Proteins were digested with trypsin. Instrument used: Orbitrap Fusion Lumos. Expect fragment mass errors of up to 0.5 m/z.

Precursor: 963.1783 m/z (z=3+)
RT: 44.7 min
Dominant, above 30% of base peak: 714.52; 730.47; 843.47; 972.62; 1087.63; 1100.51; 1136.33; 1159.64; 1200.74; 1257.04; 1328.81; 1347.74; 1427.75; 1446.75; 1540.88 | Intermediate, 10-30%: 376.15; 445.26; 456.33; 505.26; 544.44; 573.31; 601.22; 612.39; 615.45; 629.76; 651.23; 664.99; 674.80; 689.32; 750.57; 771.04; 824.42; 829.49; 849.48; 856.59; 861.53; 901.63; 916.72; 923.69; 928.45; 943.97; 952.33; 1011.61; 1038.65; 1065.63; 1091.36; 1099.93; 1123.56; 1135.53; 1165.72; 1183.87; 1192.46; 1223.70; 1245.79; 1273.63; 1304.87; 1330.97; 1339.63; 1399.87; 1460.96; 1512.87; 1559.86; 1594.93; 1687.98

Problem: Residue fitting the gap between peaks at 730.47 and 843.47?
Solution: Between the peaks lies a gap of 113.00, matching leucine or isoleucine (L/I), for which the residue mass is 113.08.

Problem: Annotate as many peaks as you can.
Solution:
mz,ion
445.26,y4
544.44,y5 +V
615.45,y6 +A
730.47,y7 +D
843.47,y8 +I
972.62,y9 +E
1087.63,y10 +D
1200.74,y11 +I
1347.74,y12 +F
1460.96,y13 +I
1559.86,y14 +V
1100.51,y20++
1135.53,y21++ +A
1192.46,y22++ +L
1257.04,y23++ +E
376.15,b3 +DLF
505.26,b4 +E
689.32,b6 +LA
1328.81,b12
664.99,b12++
1427.75,b13 +V
714.52,b13++
1540.88,b14 +I
771.04,b14++
1687.98,b15 +F
1091.36,y20-H2O++

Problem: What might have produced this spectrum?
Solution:
1. DLFELAGEREPAVIFIDEIDAVAAKR [99%]

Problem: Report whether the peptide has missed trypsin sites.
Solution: 2, located after R9 and K25.

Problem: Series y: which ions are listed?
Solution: y4, y5, y6, y7, y8, y9, y10, y11, y12, y13, y14, y20, y21, y22 and y23.